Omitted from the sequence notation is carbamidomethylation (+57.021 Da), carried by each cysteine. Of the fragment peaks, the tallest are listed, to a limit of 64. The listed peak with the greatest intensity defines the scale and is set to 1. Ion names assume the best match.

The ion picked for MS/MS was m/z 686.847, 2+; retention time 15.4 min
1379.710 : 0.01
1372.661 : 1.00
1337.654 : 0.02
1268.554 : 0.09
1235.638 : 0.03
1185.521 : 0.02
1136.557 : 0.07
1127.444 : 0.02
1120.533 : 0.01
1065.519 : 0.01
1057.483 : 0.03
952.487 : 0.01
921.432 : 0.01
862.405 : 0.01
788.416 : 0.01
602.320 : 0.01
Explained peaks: y10 = 1136.557 | y9 = 1065.519 | y7 = 788.416 | y5 = 602.320
Candidates, best first:
- HVANYVSDQLAR - 90%
Elemental formula: C59H93N19O19; Cleavages seen: 4 of 11; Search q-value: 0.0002; Protein: Mannosyl-oligosaccharide glucosidase (PDIGIT_LOCUS1447, A0A9W4XE08); Protein positions: 991-1002; Species: Periconia digitata; Neutral mass: 1371.679 Da; Stretches of unproven order: H1-V2, N4-Y5, V6-S7, D8-R12

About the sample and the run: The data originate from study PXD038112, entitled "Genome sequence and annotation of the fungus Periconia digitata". The analysed material came from Periconia digitata. Experimental condition: strain: Y3 (CNCM I-4278); material: mycelium. Proteins were subjected to digestion with trypsin. Spectra from timsTOF Pro.